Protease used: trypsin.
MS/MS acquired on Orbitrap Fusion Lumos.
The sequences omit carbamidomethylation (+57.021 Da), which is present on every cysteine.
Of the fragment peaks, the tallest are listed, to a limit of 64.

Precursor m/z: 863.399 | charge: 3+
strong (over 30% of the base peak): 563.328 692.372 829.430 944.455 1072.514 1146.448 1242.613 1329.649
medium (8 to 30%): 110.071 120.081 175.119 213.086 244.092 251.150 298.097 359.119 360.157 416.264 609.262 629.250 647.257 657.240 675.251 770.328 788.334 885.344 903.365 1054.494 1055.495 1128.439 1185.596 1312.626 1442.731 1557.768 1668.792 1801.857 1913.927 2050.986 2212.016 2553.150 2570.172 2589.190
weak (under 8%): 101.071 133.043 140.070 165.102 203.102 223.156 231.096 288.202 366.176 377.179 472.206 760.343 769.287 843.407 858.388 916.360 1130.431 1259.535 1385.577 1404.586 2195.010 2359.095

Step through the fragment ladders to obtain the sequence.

Charge 3+ and m/z 863.399 put the neutral mass of the precursor at 2587.175 Da.

The y ions, taken from the C-terminus, build up from water plus a proton (19.018):
y1 175.119: +156.101 = R
y2 288.202: +113.083 = L/I
y3 416.264: +128.062 = Q
y4 563.328: +147.064 = F
y5 692.372: +129.044 = E
y6 829.430: +137.058 = H
y7 944.455: +115.025 = D
y8 1072.514: +128.059 = Q
y9 1185.596: +113.082 = L/I
y10 1242.613: +57.017 = G
y11 1329.649: +87.036 = S
y12 1442.731: +113.082 = L/I
y13 1557.768: +115.037 = D
y(n) 1913.927: +356.159 = an unassigned stretch
y(n) 2050.986: +137.059 = H
Gap from the last y ion to MH+: 537.20 = an unassigned stretch

b series, N-terminal residue first, counted from a proton (1.007):
b2 231.096: +230.089 = possibly E + T
b(n) 675.251: +444.155 = an unassigned stretch
b(n) 788.334: +113.083 = L/I
b(n) 903.365: +115.031 = D
b(n) 1146.448: +243.083 = possibly D + Q, or E + N, or G + W
b(n) 1259.535: +113.087 = L/I

Between the cleavages of b 231.096 and y 2050.986, by the precursor mass: 307.11 = possibly C(+57.02) + F
Between the cleavages of b 903.365 and y 1557.768, by the precursor mass: 128.06 = Q

That gives [gap 230.089][gap 307.11]HLDQDLSGLQDHEFQLR; these steps do not settle the rest. Any L could be I.

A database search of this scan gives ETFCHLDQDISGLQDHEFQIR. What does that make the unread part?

Gap 230.089 -> ET (230.090)
Gap 307.11 -> FC[Carbamidomethyl] (307.099)
The peptide's calculated mass is 2587.176 Da.

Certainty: very strong, 99%
Interpreted peaks:
  101.071 immonium Q
  110.071 immonium H
  120.081 immonium F
  133.043 immonium C(cam)
  175.119 y1
  203.102 a2
  213.086 b2-H2O
  223.156 internal HL-CO
  231.096 b2
  244.092 internal DQ
  251.150 internal HL
  288.202 y2
  298.097 internal CH
  359.119 internal DQD
  360.157 b3-H2O
  366.176 internal HLD
  416.264 y3
  472.206 internal LDQD
  563.328 y4
  647.257 a5
  657.240 b5-H2O
  675.251 b5
  692.372 y5
  760.343 a6
  770.328 b6-H2O
  788.334 b6
  829.430 y6
  843.407 y14^2+
  885.344 b7-H2O
  903.365 b7
  944.455 y7
  1054.494 y8-H2O
  1055.495 y8-NH3
  1072.514 y8
  1128.439 b9-H2O
  1146.448 b9
  1185.596 y9
  1242.613 y10
  1259.535 b10
  1312.626 y11-NH3
  1329.649 y11
  1385.577 b12-H2O
  1442.731 y12
  1557.768 y13
  1668.792 y14-NH3
  1913.927 y16
  2050.986 y17